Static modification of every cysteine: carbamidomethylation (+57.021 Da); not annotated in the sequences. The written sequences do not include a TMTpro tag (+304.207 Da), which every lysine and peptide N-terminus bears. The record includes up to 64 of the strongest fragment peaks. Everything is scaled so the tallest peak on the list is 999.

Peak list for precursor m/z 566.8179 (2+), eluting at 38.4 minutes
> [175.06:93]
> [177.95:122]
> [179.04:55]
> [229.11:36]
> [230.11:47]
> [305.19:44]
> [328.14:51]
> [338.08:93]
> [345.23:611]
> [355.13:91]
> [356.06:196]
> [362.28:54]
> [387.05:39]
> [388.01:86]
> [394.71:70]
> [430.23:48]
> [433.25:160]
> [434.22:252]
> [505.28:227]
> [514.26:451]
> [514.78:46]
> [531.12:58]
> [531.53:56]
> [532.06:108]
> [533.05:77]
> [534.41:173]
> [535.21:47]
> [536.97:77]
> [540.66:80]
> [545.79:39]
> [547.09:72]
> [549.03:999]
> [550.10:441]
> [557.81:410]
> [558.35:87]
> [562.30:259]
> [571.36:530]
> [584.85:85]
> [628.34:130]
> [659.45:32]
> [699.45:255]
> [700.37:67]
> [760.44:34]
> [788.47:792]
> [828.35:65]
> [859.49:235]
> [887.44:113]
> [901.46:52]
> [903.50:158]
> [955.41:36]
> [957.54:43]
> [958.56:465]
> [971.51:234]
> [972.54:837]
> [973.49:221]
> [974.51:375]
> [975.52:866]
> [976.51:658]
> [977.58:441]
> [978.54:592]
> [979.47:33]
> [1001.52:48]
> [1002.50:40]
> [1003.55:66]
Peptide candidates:
1) GAEPEVAR (confidence 0.95)
Modifications: only the fixed ones; Elemental formula: C42[13C]7H82N12[15N]2O16; Calculated monoisotopic mass: 1131.6209 Da; Mass error: +0.3 ppm; Intensity explained: 30%; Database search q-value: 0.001; Protein: Multifunctional fusion protein (mtnB, A0A291Q4R2); Residues: 50-57; Organism: Streptomyces formicae
Assigned peaks: 175.06 [y1], 229.11 [y2-NH3], 328.14 [y3-NH3], 345.23 [y3], 362.28 [b1], 433.25 [b2], 534.41 [a3], 557.81 [precursor-H2O^2], 562.30 [b3], 571.36 [y5], 659.45 [b4], 760.44 [a5], 788.47 [b5], 859.49 [a6], 887.44 [b6], 958.56 [b7]

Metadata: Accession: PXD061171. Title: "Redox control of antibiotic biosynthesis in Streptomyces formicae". Organism: Streptomyces formicae. Recorded for this sample: material: whole-cell biomass; medium: SFM agar; time: 5 days growth. Enzyme used for proteolysis: trypsin. Acquired on Orbitrap Eclipse with CID. The fragment scans are low resolution (about ±0.5 m/z).